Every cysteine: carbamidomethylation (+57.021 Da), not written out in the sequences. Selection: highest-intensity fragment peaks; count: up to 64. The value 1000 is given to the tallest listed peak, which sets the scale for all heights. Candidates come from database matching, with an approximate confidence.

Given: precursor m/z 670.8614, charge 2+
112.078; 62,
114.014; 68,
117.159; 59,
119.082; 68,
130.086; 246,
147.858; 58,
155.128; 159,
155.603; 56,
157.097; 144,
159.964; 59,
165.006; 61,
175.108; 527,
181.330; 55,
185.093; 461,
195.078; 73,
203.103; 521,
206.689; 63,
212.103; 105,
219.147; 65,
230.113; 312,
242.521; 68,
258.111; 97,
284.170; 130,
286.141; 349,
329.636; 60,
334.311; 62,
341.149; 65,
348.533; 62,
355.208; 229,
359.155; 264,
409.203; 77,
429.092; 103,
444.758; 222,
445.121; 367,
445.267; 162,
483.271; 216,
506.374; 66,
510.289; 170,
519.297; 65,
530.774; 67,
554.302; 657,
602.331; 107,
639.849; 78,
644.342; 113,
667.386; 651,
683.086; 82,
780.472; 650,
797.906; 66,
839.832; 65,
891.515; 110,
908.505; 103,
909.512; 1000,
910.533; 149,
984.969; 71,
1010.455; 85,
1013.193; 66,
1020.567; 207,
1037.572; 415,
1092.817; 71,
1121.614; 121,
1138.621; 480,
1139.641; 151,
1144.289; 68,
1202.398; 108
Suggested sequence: TTTQELLAQAEK(+8)
Assignment confidence: near certain
Precursor error: +0.6 ppm; Backbone bonds with an ion: 10 of 11; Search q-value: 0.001; Source protein: Zinc uptake regulation protein (zur, P0AC51); Location: 4-15; Protein's organism: Escherichia coli; Order not fixed by the main ion series: none
Matched peaks:
  155.128 y1
  175.108 a2
  185.093 b2-18
  203.103 b2
  212.103 internal-TQ-18
  230.113 internal-TQ
  258.111 internal-QE
  284.170 y2
  286.141 b3-18
  341.149 internal-TQE-18
  355.208 y3
  359.155 internal-TQE
  483.271 y4
  510.289 y9-18^2
  519.297 y9^2
  554.302 y5
  667.386 y6
  780.472 y7
  891.515 y8-18
  909.512 y8
  1037.572 y9
  1138.621 y10
  1139.641 y10 M+1

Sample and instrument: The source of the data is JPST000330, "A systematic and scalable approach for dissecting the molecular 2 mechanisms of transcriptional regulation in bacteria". Species: Escherichia coli. Digestion enzyme: trypsin. Measured on LTQ Orbitrap Elite (HCD).